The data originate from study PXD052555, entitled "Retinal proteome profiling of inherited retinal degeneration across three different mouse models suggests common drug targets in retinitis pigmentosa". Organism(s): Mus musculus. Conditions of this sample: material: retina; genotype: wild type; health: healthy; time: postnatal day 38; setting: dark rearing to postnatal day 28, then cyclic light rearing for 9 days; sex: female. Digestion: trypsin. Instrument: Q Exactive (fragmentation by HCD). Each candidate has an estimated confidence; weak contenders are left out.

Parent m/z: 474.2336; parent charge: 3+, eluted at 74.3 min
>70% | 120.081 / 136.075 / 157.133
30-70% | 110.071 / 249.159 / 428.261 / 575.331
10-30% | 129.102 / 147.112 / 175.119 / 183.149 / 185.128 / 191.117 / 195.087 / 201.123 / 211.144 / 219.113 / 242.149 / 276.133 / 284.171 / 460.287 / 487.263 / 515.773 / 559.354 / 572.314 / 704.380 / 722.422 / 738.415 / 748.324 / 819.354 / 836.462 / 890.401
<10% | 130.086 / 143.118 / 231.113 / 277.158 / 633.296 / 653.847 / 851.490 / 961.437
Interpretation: AIGAFAAADSFDHK
Assignment confidence: 99%
Close rivals: none
Molecular formula: C64H93N17O20 | Precursor error: +0.5 ppm | Backbone bonds with an ion: 9 of 13 | Taxon: Mus musculus | Order not shown by the fragments: A1-I2, A4-F5, S10-D12
Peak identities: 157.133 [a(2)], 120.081 [imm F], 110.071 [imm H], 276.133 [int(GAF)], 284.171 [y(2)], 890.401 [y(8)], 185.128 [b(2)], 242.149 [b(3)], 819.354 [y(7)], 219.113 [int(AF)], 191.117 [int(AF-CO)], 748.324 [y(6)], 129.102 [y(1)-H2O], 147.112 [y(1)], 130.086 [y(1)-NH3], 961.437 [y(9)], 633.296 [y(5)]
Probably co-isolated: LYLGHNYVTAIR (3+, m/z 473.93): 175.119 [y(1)], 460.287 [y(4)], 559.354 [y(5)], 722.422 [y(6)], 836.462 [y(7)]